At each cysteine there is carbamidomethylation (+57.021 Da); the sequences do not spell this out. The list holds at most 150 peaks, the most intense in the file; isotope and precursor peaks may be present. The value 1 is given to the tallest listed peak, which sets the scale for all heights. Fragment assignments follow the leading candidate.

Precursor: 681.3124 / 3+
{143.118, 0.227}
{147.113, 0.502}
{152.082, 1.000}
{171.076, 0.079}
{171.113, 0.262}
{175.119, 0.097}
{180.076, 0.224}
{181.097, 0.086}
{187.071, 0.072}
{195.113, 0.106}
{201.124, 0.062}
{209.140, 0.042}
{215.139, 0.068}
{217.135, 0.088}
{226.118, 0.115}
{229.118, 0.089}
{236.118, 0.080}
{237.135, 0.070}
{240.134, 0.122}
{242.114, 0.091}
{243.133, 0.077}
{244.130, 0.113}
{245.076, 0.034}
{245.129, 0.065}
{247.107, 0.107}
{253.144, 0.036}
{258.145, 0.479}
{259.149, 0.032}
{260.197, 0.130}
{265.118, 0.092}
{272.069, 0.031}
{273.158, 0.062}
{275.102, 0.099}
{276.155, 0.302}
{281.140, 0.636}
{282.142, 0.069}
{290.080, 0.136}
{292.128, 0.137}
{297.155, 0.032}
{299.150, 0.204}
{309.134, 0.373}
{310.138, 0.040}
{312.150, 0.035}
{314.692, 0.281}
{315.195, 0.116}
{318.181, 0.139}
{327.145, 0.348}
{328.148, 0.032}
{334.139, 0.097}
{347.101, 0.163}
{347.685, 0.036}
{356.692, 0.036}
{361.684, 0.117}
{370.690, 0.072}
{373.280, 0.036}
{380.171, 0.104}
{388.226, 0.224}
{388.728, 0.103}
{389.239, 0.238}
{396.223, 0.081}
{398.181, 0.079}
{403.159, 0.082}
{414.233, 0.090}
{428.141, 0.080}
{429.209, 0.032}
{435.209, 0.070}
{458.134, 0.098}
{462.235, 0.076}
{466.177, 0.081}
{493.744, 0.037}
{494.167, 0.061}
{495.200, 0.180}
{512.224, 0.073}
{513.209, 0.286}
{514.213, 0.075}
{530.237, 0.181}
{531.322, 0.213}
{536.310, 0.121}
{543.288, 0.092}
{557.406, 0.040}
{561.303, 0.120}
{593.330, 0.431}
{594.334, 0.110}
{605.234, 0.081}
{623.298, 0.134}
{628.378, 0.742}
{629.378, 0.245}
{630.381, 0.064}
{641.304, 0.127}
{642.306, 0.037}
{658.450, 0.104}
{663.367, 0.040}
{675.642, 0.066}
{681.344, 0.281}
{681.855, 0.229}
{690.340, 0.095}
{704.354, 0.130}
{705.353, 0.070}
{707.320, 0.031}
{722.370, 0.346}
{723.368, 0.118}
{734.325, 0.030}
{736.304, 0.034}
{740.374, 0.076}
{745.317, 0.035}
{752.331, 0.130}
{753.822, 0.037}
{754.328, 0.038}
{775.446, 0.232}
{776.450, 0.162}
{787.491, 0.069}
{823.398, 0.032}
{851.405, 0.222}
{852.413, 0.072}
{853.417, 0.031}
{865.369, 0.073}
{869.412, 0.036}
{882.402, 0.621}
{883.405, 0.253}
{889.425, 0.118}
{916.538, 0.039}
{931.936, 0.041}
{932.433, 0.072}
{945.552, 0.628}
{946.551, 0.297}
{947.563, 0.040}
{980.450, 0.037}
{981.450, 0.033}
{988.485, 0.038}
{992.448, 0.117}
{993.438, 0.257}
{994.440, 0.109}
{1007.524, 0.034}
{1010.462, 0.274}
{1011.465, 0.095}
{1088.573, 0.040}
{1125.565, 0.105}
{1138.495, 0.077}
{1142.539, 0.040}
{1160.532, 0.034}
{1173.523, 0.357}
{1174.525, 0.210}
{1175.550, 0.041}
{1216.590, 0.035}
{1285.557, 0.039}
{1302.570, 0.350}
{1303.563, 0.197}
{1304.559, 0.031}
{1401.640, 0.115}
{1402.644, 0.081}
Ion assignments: 147.113: y1 | 276.155: y2 | 389.239: y3 | 536.310: y4 | 593.330: y5 | 722.370: y6 | 882.402: y7 | 1010.462: y8 | 1173.523: y9 | 1302.570: y10 | 1401.640: y11 | 931.936: y15^2 | 180.076: b1 | 327.145: b2 | 398.181: b3 | 513.209: b4 | 641.304: b5 | 740.374: b6 | 370.690: b6^2 | 869.412: b7 | 435.209: b7^2 | 1160.532: b9 | 753.822: b12^2 | 258.145: y2-H2O | 704.354: y6-H2O | 865.369: y7-NH3 | 992.448: y8-H2O | 993.438: y8-NH3 | 309.134: b2-H2O | 380.171: b3-H2O | 495.200: b4-H2O | 623.298: b5-H2O | 312.150: b5-H2O^2 | 851.405: b7-H2O | 152.082: a1 | 299.150: a2 | 675.642: parent-NH3^3 | 187.071: internal AD | 201.124: internal VE-CO | 215.139: internal LE-CO | 229.118: internal VE | 243.133: internal LE | 244.130: internal DK | 272.069: internal CE-H2O | 290.080: internal CE | 292.128: internal YQ | 318.181: internal GFL | 334.139: internal FAD | 347.101: internal CEG | 414.233: internal ADKV | 462.235: internal FADK | 494.167: internal CEGF | 259.149: y2-H2O 13C | 310.138: b2-H2O 13C | 328.148: b2 13C | 514.213: b4 13C | 594.334: y5 13C | 642.306: b5 13C | 705.353: y6-H2O 13C | 723.368: y6 13C | 754.328: b12^2 13C | 852.413: b7-H2O 13C | 853.417: b7-H2O 13C2 | 883.405: y7 13C | 932.433: y15^2 13C | 994.440: y8-NH3 13C | 1011.465: y8 13C | 1174.525: y9 13C | 1303.563: y10 13C | 1304.559: y10 13C2 | 1402.644: y11 13C
Best candidate: (ac)-HFADKVEYQCEGFLEK (prob. 90%)
Modified residues: acetylation on the N-terminus | Chemical formula: C92H132N22O29S | Bonds covered: 15 of 15 | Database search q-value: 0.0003 | Residues the ladder does not order: none

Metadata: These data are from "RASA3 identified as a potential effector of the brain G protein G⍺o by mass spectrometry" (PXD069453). Sample organism: Mus musculus. Digested with trypsin. Instrument of acquisition: Q Exactive Plus.